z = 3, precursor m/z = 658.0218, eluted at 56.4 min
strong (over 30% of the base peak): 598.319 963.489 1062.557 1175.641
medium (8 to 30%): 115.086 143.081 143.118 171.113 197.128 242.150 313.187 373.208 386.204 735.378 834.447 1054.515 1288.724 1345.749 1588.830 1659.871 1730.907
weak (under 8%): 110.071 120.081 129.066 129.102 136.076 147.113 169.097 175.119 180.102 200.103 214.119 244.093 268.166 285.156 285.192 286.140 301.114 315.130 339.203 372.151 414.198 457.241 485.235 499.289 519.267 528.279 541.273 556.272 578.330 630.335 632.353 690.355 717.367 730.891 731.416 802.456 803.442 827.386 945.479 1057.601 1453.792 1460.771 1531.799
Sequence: AAVAAGADGIIVEVHPQPEK (0.99)
PTMs: none; Formula: C87H142N24O28; Monoisotopic mass: 1971.0425 Da; Precursor mass error: +0.5 ppm; Backbone bonds with an ion: 16 of 19; Observed mass: 1971.044 Da; Order not shown by the fragments: P16-Q17, P18-E19
Ion assignments:
147.11 → y1
373.21 → y3
598.32 → y5
735.38 → y6
834.45 → y7
963.49 → y8
1062.56 → y9
1175.64 → y10
1288.72 → y11
1345.75 → y12
1460.77 → y13
730.89 → y13(2+)
1531.80 → y14
1588.83 → y15
1659.87 → y16
1730.91 → y17
143.08 → b2
242.15 → b3
313.19 → b4
129.10 → y1-18
717.37 → y6-18
945.48 → y8-18
1453.79 → b16-18
115.09 → a2
285.19 → a4
129.07 → internal AG
143.12 → internal AV-28
171.11 → internal AV
200.10 → internal AAG
244.09 → internal GAD
286.14 → internal DGI
301.11 → internal GADG
315.13 → internal AGAD
110.07 → imm H

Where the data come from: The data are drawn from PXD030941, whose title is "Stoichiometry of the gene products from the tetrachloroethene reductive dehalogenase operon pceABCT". The enzyme used for digestion was trypsin. Analysis was carried out on Orbitrap Exploris 480.